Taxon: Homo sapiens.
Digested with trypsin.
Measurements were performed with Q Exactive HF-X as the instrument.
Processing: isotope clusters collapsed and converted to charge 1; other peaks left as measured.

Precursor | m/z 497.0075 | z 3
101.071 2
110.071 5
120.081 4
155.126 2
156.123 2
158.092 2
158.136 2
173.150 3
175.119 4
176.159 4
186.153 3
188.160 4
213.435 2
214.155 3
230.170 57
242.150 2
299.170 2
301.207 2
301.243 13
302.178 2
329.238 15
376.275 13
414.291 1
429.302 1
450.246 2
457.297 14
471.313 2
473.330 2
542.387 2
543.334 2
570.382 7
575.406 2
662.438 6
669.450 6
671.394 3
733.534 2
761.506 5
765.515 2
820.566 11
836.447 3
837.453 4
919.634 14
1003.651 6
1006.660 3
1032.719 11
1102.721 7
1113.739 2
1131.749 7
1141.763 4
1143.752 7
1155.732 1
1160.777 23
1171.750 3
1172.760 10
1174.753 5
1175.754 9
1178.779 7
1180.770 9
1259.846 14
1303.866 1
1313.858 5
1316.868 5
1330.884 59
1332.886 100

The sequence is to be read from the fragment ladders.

The precursor's neutral mass is 1488.001 Da, given m/z 497.0075 and charge 3+.

y ions read from the C-terminal end; the starting point is water plus a proton (19.018):
y1 376.275: +357.257 = K(+229.16)
y2 733.534: +357.259 = K(+229.16)
y3 820.566: +87.032 = S
y4 919.634: +99.068 = V
y5 1032.719: +113.085 = L/I
y6 1160.777: +128.058 = Q
From: last y ion; to: whole peptide (MH+); difference: 328.23 = V with the terminal +229.16

b ladder as read from the N-terminus, with a proton (1.007) as the base:
b1 329.238: +328.231 = V with the terminal +229.16
b2 457.297: +128.059 = Q
b3 570.382: +113.085 = L/I
b4 669.450: +99.068 = V
b6 1113.739: +444.289 = possibly K(+229.16) + S (order not shown)
Taking water and the last b ion from MH+ leaves 357.26 = K(+229.16)

The peptide that matches is [TMT6plex]-VQIVSK[TMT6plex]K[TMT6plex], with a calculated mass of 1488.001 Da. The steps do not tell L from I, so the letters chosen there are not shown by the ladders.

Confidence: 0.95
Annotation: {"101.071": "imm Q", "230.170": "whole tag", "301.243": "a1", "329.238": "b1", "376.275": "y1", "429.302": "a2", "457.297": "b2", "542.387": "a3", "570.382": "b3", "669.450": "b4", "733.534": "y2", "820.566": "y3", "919.634": "y4", "1032.719": "y5", "1113.739": "b6", "1143.752": "y6-NH3", "1160.777": "y6"}